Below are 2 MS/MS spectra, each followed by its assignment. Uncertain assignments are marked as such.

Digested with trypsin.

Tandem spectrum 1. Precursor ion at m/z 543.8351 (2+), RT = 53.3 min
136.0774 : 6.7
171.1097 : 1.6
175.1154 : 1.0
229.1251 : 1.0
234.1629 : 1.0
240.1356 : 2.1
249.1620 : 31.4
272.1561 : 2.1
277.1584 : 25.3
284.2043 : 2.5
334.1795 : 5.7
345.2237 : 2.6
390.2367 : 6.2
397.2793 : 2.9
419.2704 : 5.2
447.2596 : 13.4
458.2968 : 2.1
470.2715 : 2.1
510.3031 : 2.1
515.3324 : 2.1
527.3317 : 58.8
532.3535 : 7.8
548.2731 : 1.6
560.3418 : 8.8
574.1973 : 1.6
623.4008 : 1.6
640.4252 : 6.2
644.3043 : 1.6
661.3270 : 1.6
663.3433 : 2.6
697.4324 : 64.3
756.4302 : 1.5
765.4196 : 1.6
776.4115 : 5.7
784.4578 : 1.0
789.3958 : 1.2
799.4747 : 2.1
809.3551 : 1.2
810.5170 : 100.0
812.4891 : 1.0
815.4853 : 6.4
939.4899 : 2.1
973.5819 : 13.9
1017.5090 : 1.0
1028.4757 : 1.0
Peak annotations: 175.1154 y1 +R, 527.3317 y5, 640.4252 y6 +L, 697.4324 y7 +G, 810.5170 y8 +L, 973.5819 y9 +Y, 277.1584 b2 +LY, 390.2367 b3 +L, 447.2596 b4 +G, 560.3418 b5 +L, 799.4747 b8 +PAA, 510.3031 y5-NH3, 623.4008 y6-NH3, 249.1620 a2, 419.2704 a4, 532.3535 a5, 171.1097 LG internal, 240.1356 PAA internal, 334.1795 YLG internal, 136.0774 imm. Y
First choice: LYLGLPAALR
Estimated confidence: moderate
Runners-up: IYLGLPAALR [very low]; IYLGIPAALR [very low]
Observed mass: 1085.656 Da

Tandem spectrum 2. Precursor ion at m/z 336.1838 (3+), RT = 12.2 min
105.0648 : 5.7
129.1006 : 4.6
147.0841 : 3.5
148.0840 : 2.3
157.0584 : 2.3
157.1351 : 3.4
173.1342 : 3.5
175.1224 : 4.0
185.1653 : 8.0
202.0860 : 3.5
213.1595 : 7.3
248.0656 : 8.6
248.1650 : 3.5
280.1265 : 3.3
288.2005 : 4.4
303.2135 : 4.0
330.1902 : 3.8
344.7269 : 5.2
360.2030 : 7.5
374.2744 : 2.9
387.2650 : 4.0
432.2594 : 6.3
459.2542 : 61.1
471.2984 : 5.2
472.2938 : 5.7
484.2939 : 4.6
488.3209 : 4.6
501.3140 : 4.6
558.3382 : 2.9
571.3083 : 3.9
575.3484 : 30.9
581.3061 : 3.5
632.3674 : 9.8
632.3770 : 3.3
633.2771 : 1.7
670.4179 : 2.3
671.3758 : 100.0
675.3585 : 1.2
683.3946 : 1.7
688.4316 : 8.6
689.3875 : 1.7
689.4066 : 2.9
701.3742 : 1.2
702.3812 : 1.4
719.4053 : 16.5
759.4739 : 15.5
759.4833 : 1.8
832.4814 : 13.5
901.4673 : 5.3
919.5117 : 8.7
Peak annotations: 374.2744 y3 +VKK, 488.3209 y4 +N, 575.3484 y5 +S, 688.4316 y6 +L, 344.7269 y6^2+, 759.4739 y7 +A, 919.5117 y8 +C(+57.02), 248.0656 b2 +SC(+57.02), 633.2771 b6, 129.1006 y1-H2O, 471.2984 y4-NH3, 558.3382 y5-NH3, 670.4179 y6-H2O, 901.4673 y8-H2O, 330.1902 precursor-H2O^3+
First choice: SC(+57.02)ALSNVKK
Estimated confidence: low
Runners-up: SC(+57.02)AISNVKK [low]
Observed mass: 1005.530 Da